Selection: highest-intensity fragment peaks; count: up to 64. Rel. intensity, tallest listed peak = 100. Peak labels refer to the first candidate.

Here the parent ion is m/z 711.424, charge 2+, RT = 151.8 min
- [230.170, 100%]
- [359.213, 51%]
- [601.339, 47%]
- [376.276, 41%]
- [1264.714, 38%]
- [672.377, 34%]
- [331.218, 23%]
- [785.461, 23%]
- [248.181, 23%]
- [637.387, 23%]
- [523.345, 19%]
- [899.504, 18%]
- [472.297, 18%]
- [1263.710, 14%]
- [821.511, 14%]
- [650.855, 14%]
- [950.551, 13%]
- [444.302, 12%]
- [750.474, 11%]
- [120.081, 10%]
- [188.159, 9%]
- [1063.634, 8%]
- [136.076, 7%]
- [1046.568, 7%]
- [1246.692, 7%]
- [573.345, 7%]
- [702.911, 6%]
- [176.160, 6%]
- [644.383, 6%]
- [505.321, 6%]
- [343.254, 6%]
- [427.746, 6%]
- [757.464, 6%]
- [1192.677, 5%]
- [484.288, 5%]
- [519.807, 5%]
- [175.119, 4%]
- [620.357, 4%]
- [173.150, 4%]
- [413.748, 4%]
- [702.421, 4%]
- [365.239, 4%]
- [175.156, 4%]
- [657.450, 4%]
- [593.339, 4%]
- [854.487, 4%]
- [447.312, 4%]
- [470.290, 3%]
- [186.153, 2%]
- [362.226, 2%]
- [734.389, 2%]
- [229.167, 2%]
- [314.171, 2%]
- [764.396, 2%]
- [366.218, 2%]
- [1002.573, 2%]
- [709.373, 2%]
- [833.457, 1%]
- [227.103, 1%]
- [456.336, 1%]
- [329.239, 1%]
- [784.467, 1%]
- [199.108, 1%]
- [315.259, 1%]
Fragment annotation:
376.276,y1
523.345,y2
637.387,y3
750.474,y4
821.511,y5
950.551,y6
1063.634,y7
359.213,b1
472.297,b2
601.339,b3
672.377,b4
785.461,b5
899.504,b6
1046.568,b7
620.357,y3-NH3
331.218,a1
444.302,a2
573.345,a3
644.383,a4
757.464,a5
702.421,p-H2O 2+
702.911,p-NH3 2+
314.171,internal IEA
120.081,imm. F
230.170,intact tag
Best candidate: (+229.16)-EIEALNFK(+229.16), 99%
Modifications: a TMT 6/10/11-plex tag on the N-terminus and a TMT 6/10/11-plex tag on K8
Chemical formula: C60[13C]8H110N12[15N]2O18
Calculated monoisotopic mass: 1420.8332 Da
Explained intensity: 70%
Cleavages seen: 7 of 7
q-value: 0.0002
Source protein: Unconventional myosin-Vc (MYO5C, Q9NQX4)
Taxon: Homo sapiens
Residues whose order the peaks leave open: none

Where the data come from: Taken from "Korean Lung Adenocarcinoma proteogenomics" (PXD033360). Taxon: Homo sapiens. The sample: material: lung tissue; clinical group: never-smoker lung adenocarcinoma without EGFR or ALK alteration; extract: tryptic peptides, high-pH reversed-phase fraction, global proteome; fraction: 21. The digesting enzyme was trypsin. MS2 spectra: HCD, acquired on Q Exactive.